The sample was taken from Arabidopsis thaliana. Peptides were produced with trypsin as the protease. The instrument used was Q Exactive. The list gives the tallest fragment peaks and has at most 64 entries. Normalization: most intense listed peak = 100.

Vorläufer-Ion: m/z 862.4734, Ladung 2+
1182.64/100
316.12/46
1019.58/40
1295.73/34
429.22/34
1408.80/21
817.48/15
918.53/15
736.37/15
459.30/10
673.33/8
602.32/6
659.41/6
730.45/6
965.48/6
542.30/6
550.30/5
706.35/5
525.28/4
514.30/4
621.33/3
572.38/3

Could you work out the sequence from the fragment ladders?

Neutral mass 1722.932 Da (precursor m/z 862.4734, 2+).

y ions read from the C-terminal end; the starting point is water plus a proton (19.018):
y? 459.30: +440.28 = residues left unassigned
y? 572.38: +113.08 = L/I
y? 659.41: +87.03 = S
y? 730.45: +71.04 = A
y? 817.48: +87.03 = S
y? 918.53: +101.05 = T
y? 1019.58: +101.05 = T
y? 1182.64: +163.06 = Y
y? 1295.73: +113.09 = L/I
y? 1408.80: +113.07 = L/I
From the last y ion to the intact peptide (MH+): 315.14 = a gap (could be E + W, in either order)

Stepping through the b ions from the N-terminus, beginning from a proton (1.007):
b? 429.22: +428.21 = residues left unassigned
b? 542.30: +113.08 = L/I

Partial sequence: <gap 315.14>LLYTTSASL<gap 440.28>. Mass does not tell L from I, so L stands for either.

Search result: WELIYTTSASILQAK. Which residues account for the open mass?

WE accounts for the 315.14 gap (calc. 315.122).
LQAK accounts for the 440.28 gap (calc. 440.275).
Its calculated mass is 1722.919 Da, and the precursor gives 1722.932.

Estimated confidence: 0.99
Annotation: {"b3": 429.22, "y4": 459.30, "b4": 542.30, "y5": 572.38, "y6": 659.41, "y7": 730.45, "y8": 817.48, "y9": 918.53, "y10": 1019.58, "y11": 1182.64, "y12": 1295.73, "y13": 1408.80}